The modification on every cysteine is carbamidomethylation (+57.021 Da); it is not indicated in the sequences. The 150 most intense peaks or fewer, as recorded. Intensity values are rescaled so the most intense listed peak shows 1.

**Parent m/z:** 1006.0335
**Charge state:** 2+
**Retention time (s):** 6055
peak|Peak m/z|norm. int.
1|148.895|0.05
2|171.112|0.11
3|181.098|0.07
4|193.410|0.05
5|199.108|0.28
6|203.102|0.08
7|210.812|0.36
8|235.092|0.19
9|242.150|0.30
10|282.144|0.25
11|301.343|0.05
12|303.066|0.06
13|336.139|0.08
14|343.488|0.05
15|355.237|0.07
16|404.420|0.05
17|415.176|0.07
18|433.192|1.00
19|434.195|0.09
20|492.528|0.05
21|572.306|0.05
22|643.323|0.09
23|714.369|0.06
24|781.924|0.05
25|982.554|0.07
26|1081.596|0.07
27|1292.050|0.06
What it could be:
1. IQLLDGDKVVSEAPLPTTD - 90%
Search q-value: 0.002 | Cleavage: one end was not made by the enzyme
Fragment annotation: y(2) at 235.092; y(3) at 336.139; y(4) at 433.192; y(6) at 643.323; y(7) at 714.369; b(2) at 242.150; b(3) at 355.237; b(9) at 982.554; int. PT-CO at 171.112; int. PT-H2O at 181.098; int. PT at 199.108; int. TT at 203.102; y(4) 13C at 434.195

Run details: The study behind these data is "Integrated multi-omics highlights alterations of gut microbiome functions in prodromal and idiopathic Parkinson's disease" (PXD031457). Fecal proteins reduced (DTT), alkylated (iodoacetamide), SP3 bead clean-up, trypsin digestion, two peptide elution fractions; nanoLC on Acclaim PepMap C18 coupled via TriVersa NanoMate to Q Exactive HF, full MS 350-1550 m/z at 120,000 resolution, label-free. Recorded for this sample: organism: human gut metagenome; material: feces; clinical group: idiopathic REM sleep behaviour disorder. The digest was prepared with trypsin. The mass spectrometer used for acquisition was Q Exactive HF.